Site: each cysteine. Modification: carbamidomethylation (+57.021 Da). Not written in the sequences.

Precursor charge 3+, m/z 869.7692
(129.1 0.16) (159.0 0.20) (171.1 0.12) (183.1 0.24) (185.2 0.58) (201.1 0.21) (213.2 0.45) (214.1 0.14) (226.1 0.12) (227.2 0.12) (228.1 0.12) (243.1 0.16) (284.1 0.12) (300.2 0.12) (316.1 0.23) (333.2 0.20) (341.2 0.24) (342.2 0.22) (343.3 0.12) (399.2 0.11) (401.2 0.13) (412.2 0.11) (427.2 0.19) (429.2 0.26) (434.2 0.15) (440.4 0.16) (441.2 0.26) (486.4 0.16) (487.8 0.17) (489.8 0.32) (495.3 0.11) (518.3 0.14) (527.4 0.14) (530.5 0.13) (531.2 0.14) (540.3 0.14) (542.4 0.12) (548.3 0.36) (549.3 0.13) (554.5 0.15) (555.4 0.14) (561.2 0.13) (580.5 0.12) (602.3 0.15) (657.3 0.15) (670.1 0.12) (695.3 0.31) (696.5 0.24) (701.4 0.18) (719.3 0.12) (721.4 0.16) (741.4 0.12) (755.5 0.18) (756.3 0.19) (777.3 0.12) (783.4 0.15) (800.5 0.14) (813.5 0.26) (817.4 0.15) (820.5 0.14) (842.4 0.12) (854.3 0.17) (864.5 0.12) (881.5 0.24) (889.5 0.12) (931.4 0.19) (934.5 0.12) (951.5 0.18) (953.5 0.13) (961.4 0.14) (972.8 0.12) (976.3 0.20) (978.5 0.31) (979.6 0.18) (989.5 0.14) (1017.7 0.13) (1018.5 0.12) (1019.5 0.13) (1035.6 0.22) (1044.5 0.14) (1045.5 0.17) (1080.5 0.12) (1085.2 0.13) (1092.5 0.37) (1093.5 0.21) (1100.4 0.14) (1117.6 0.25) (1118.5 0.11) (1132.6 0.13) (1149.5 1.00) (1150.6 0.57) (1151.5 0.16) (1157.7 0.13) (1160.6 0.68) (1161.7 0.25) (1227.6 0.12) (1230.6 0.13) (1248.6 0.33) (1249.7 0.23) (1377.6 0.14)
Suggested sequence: VILDVTSNM[Oxidation]AGLEVGGGPWFNTWK [99%]
Mods: oxidation on M9
Chemical formula: C119H179N29O35S
Monoisotopic mass: 2606.2839 Da
Matched intensity: 41%
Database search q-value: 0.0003
Protein: Tocopherol cyclase (LOC101263925, A0A3Q7HS19)
Taxon: Solanum lycopersicum
Neutral mass: 2606.286 Da
Order not fixed by the main ion series: V1-I2, L3-D4, T6-N8, A10-G11, W23-K24
Peak identities: 1149.5 -> y10 | 185.2 -> a2 | 1150.6 -> y10 M+1 | 213.2 -> b2 | 1092.5 -> y9 | 548.3 -> y4 | 1248.6 -> y11 | 489.8 -> y7(2+) | 978.5 -> y7 | 695.3 -> y5 | 441.2 -> b4 | 1117.6 -> b11 | 881.5 -> y6 | 1249.7 -> y11 M+1 | 1035.6 -> y8 | 1093.5 -> y9 M+1 | 333.2 -> y2 | 159.0 -> immonium W | 979.6 -> y7 M+1 | 129.1 -> y1-18 | 434.2 -> y3 | 989.5 -> b9 | 540.3 -> b5 | 1377.6 -> y12 | 1132.6 -> y10-17 or y21-18(2+) | 549.3 -> y4 M+1 | 1230.6 -> b12 or y11-18 | 842.4 -> b8 | 1118.5 -> b11 M+1

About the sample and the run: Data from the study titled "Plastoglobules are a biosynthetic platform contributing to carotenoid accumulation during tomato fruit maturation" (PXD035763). Source species: Solanum lycopersicum. The sample: strain: Micro-Tom; material: fruit plastoglobules. Protease used: trypsin. For these measurements the instrument was Orbitrap Exploris 480. Expect fragment mass errors of up to 0.5 m/z.